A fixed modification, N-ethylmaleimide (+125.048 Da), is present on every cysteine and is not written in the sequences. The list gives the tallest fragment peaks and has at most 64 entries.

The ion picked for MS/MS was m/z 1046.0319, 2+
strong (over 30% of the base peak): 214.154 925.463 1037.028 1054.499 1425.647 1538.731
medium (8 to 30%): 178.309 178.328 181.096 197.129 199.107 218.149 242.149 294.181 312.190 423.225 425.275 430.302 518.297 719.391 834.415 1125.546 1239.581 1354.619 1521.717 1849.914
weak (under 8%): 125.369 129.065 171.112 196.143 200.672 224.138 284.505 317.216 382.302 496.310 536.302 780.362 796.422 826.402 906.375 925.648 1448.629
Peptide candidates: {"QIPTILADNAGYDSSDLVAK": "almost certain"}
Precursor error: -1.9 ppm
Intensity explained: 84%
Cleavages seen: 13 of 19
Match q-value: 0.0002
Measured neutral mass: 2090.049 Da
Annotated peaks:
mz,ion
129.065,AG internal
171.112,VA internal
181.096,PT-H2O internal
199.107,PT internal
214.154,a2
218.149,y2
224.138,b2-H2O
242.149,b2
294.181,IPT-H2O internal
312.190,IPT internal
317.216,y3
423.225,b4-NH3
425.275,IPTI internal
430.302,y4
496.310,PTILA internal
536.302,b5-NH3
719.391,y7
826.402,y16(2+)
834.415,y8
925.463,y18(2+)
1037.028,precursor-H2O(2+)
1054.499,y10
1125.546,y11
1239.581,y12
1354.619,y13
1425.647,y14
1521.717,y15-NH3
1538.731,y15
1849.914,y18

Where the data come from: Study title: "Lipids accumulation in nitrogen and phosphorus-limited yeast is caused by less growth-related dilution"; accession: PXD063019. Species listed for the study: Yarrowia lipolytica and Rhodotorula toruloides. Digestion of the proteins employed trypsin. Spectra were acquired by HCD fragmentation.